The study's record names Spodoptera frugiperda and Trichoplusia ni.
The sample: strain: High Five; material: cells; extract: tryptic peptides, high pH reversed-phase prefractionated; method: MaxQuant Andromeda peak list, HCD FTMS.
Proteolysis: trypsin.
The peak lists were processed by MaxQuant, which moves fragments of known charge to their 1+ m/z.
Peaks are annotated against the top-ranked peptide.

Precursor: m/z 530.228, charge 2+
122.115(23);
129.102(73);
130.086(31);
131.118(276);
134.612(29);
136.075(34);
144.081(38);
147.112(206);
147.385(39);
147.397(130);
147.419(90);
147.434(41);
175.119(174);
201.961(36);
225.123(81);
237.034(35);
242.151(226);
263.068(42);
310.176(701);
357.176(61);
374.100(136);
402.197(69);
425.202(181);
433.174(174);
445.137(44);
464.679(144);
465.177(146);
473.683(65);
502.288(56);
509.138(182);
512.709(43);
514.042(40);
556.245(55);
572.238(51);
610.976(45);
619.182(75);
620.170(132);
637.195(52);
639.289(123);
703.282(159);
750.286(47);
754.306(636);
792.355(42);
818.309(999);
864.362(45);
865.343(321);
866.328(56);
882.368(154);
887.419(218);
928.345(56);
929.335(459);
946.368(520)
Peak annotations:
147.112,y1
310.176,y2
425.202,y3
556.245,y4
703.282,y5
818.309,y6
946.368,y7
473.683,y7++
242.151,b2
357.176,b3
750.286,b6
129.102,y1-H2O
130.086,y1-NH3
754.306,y6-CH4SO
882.368,y7-CH4SO
928.345,y7-H2O
929.335,y7-NH3
464.679,y7-H2O++
465.177,y7-NH3++
225.123,b2-NH3
263.068,DM[Oxidation] internal
509.138,DM[Oxidation]MD internal
136.075,imm. Y
Candidate: IQDM[Oxidation]MDYK
Est. probability: 55%
Runners-up: IQDMM[Oxidation]DYK 45%
Too few site-determining ions to place the modification firmly.